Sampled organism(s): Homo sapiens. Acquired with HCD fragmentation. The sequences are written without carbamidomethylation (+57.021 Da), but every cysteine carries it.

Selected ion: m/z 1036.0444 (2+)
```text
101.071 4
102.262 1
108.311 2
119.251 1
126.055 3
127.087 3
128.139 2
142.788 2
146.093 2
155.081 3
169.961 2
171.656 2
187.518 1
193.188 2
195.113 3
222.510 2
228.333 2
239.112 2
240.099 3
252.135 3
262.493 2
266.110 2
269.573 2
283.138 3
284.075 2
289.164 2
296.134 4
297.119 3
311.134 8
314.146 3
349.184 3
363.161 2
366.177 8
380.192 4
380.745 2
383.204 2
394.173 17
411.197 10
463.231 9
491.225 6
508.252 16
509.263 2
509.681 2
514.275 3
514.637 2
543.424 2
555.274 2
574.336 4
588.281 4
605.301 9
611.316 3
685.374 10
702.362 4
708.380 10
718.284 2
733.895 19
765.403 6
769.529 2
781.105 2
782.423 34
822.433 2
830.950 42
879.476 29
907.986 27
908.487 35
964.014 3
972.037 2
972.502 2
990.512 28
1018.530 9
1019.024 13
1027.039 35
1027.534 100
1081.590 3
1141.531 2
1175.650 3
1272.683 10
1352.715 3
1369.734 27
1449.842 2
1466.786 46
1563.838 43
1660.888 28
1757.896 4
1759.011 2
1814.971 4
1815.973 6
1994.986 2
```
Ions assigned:
  289.164 y3 +GGR
  514.275 y5 +PQ
  708.380 y7 +PP
  765.403 y8 +G
  990.512 y10 +PQ
  1272.683 y13 +PGK
  1369.734 y14 +P
  685.374 y14²⁺
  1466.786 y15 +P
  733.895 y15²⁺
  1563.838 y16 +P
  782.423 y16²⁺
  1660.888 y17 +P
  830.950 y17²⁺
  879.476 y18²⁺ +P
  1814.971 y19 +G
  907.986 y19²⁺
  314.146 b3 +QQG
  411.197 b4 +P
  508.252 b5 +P
  605.301 b6 +P
  702.362 b7 +P
  1081.590 b11
  1352.715 y14-NH3
  822.433 y17-NH3²⁺
  239.112 b2-H2O
  240.099 b2-NH3
  296.134 b3-H2O
  297.119 b3-NH3
  394.173 b4-NH3
  491.225 b5-NH3
  588.281 b6-NH3
  101.071 a1
  383.204 a4
  1027.039 precursor-H2O²⁺
  1027.534 precursor-NH3²⁺
  127.087 internal GP-CO
  155.081 internal GP
  195.113 internal PP
  252.135 internal GPP
  283.138 internal QGP
  380.192 internal QGPP
  574.336 internal PPPPGK
  908.487 y19²⁺ 13C
  1815.973 y19 13C
Candidates, best first:
  QQGPPPPPPGKPQGPPPQGGR, near certain
Modified residues: none | Formula: C92H143N29O26 | Theoretical neutral mass: 2070.0759 Da | Error: -0.8 ppm | Explained intensity: 84% | Bond coverage: 12 of 20 | From protein: Salivary acidic proline-rich phosphoprotein 1/2 (PRH1, P02810) | Order not shown by the fragments: P9-K11, P12-Q13, P17-Q18, G19-R21